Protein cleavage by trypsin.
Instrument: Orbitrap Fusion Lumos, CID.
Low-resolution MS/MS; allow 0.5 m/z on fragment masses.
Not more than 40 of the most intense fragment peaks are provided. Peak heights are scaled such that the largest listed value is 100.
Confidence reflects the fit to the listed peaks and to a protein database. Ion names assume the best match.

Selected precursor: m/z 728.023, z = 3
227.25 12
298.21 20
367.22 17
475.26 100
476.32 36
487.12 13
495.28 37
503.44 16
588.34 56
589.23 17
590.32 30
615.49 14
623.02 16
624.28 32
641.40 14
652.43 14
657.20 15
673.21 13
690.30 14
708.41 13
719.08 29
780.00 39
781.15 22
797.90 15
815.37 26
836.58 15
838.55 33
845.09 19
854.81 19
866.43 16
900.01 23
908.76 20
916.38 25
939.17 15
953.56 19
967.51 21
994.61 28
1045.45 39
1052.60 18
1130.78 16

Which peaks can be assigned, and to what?
y(4) at 475.26, y(5) at 588.34, y(7) at 838.55, y(8) at 967.51, y(13)^2 at 780.00, y(15)^2 at 908.76, b(4) at 367.22, b(5) at 495.28, b(6) at 624.28, b(10) at 1052.60, b(12)^2 at 673.21, b(14)^2 at 797.90, b(15)^2 at 854.81, y(6)-17 at 708.41, y(4)+i at 476.32, y(5)+i at 589.23

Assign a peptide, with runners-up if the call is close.
- SAAHQEPMSIYELHLGGWR | almost certain, 99%

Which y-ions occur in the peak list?
y4, y5, y7, y8, y13 and y15.

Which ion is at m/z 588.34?
It is y(5) at m/z 588.34: the last 5 residues (LGGWR), charge 1+.

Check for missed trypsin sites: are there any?
Missed cleavages: none.

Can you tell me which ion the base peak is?
Peak at m/z 475.26, assigned y(4): the last 4 residues (GGWR), charge 1+.